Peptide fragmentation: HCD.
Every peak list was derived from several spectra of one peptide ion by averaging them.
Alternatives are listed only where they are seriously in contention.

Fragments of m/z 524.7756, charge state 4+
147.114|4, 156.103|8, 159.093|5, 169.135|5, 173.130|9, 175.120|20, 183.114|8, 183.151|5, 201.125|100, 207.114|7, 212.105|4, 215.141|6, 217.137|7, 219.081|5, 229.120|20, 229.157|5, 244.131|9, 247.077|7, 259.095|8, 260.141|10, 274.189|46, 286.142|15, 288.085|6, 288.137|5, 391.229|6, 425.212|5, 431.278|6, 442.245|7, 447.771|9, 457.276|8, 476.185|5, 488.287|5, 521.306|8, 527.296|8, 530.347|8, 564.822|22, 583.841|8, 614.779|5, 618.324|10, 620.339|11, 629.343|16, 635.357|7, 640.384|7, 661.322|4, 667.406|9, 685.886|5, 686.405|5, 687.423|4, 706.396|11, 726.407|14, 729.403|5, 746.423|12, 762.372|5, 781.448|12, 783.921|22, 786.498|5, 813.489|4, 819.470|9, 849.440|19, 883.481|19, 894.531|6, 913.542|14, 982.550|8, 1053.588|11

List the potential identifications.
DIGIMDGDLLAVHKTQDVR - 0.99

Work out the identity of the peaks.
175.120: y1 | 201.125: a2 | 219.081: int(MD-CO) | 229.120: b2 | 247.077: int(MD) | 274.189: y2 | 286.142: b3 | 288.085: int(DGD) | 442.245: y7(2+) | 527.296: y9(2+) | 583.841: y10(2+) | 618.324: y5 | 640.384: y11(2+) | 726.407: y13(2+) | 746.423: y6 | 783.921: y14(2+) | 849.440: y15(2+) | 883.481: y7 | 982.550: y8 | 1053.588: y9

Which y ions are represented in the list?
y1, y2, y5, y6, y7, y8, y9, y10, y11, y13, y14 and y15.

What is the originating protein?
LexA repressor (lexA, P0A7C2), residues 122 to 140.

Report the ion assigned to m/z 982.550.
m/z 982.550 is assigned as y8, that is, the last 8 residues (VHKTQDVR), charge 1+.